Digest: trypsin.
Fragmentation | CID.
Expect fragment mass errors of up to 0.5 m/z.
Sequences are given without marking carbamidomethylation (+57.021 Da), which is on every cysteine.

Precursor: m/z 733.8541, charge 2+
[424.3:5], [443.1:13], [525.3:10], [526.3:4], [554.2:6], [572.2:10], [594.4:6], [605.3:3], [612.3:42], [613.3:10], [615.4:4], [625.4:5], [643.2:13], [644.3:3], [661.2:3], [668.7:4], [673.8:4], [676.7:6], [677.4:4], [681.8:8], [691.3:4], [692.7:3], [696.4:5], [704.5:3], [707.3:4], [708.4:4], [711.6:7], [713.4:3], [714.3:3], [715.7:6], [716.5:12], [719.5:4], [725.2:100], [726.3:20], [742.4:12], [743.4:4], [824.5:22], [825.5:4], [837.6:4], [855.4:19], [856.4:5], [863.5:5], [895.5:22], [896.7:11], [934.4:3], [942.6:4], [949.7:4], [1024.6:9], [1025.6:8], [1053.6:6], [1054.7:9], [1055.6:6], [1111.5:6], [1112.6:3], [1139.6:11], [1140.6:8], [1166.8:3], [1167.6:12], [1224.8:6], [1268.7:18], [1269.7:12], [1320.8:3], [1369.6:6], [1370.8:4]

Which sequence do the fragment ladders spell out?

Precursor record: m/z 733.8541 | charge 2+ | neutral mass 1465.694 Da.

Stepping through the y ions from the C-terminus, beginning from water plus a proton (19.018):
y 424.3: +405.3 = unidentified residues
y 525.3: +101.0 = T
y 612.3: +87.0 = S
y 824.5: +212.2 = a gap (could be D + P, or L/I + V, in either order)
y 895.5: +71.0 = A
y 1024.6: +129.1 = E
y 1139.6: +115.0 = D
y 1268.7: +129.1 = E
y 1369.6: +100.9 = T
Delta (MH+ - last y): 97.1 = P

b series from the N-terminal end, starting value H+ (1.007):
b 443.1: +442.1 = unidentified residues
b 572.2: +129.1 = E
b 643.2: +71.0 = A
b 742.4: +99.2 = V
b 855.4: +113.0 = L/I

Sequence with mass gaps: PTEDEAVLST<405.3>. Mass does not tell L from I, so L stands for either.

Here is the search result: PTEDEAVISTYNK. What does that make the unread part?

- YNK: calculated 405.201, observed 405.3
The peptide's calculated mass is 1465.694 Da.

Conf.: very strong, 99%
Fragment ions: {"y3": 424.3, "b4": 443.1, "y4": 525.3, "y4 iso1": 526.3, "b5-H2O": 554.2, "b5": 572.2, "y5-H2O": 594.4, "y5": 612.3, "y5 iso1": 613.3, "b6": 643.2, "b6 iso1": 644.3, "p-H2O++": 725.2, "b7": 742.4, "b7 iso1": 743.4, "y7": 824.5, "y7 iso1": 825.5, "b8": 855.4, "b8 iso1": 856.4, "y8": 895.5, "y8 iso1": 896.7, "y9": 1024.6, "y10": 1139.6, "y10 iso1": 1140.6, "y11": 1268.7, "y11 iso1": 1269.7, "y12": 1369.6, "y12 iso1": 1370.8}